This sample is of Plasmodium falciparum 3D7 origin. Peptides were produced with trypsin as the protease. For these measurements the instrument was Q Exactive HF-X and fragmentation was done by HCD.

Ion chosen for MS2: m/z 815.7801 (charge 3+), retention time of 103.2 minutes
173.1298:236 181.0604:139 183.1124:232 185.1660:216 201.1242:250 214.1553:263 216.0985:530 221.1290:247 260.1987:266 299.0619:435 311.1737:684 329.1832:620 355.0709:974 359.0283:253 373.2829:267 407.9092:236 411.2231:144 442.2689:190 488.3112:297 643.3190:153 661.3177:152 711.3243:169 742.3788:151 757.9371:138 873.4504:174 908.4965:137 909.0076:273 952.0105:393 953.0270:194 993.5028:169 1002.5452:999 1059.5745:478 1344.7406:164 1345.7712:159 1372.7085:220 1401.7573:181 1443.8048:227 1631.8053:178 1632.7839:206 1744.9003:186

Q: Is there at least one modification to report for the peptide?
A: No, nothing to report.

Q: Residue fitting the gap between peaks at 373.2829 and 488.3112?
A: A difference of 115.0283 is observed; it matches aspartate (D), residue mass 115.0269.

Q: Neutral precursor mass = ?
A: 2444.318 Da = 3 × (m/z − 1.00728).

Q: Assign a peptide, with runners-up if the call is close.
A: LSQITSATEAVEMILRVDDIIK
Chance of being right: 0.99

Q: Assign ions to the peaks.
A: a2 = 173.1298, b2-H2O = 183.1124, b2 = 201.1242, internal SQ = 216.0985, y2 = 260.1987, b3-H2O = 311.1737, b3 = 329.1832, y3 = 373.2829, b4 = 442.2689, y4 = 488.3112, y13²⁺ = 757.9371, y16²⁺ = 908.4965, y17²⁺ = 952.0105, y18²⁺ = 1002.5452, y11 = 1344.7406, y12 = 1443.8048

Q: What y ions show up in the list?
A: y2, y3, y4, y11, y12, y13, y16, y17 and y18.

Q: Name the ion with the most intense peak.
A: The peak at m/z 1002.5452 is the ion y18²⁺, which here means the last 18 residues (TSATEAVEMILRVDDIIK), charge 2+.

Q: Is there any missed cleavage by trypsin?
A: Cleavage was missed after R16, for a total of 1.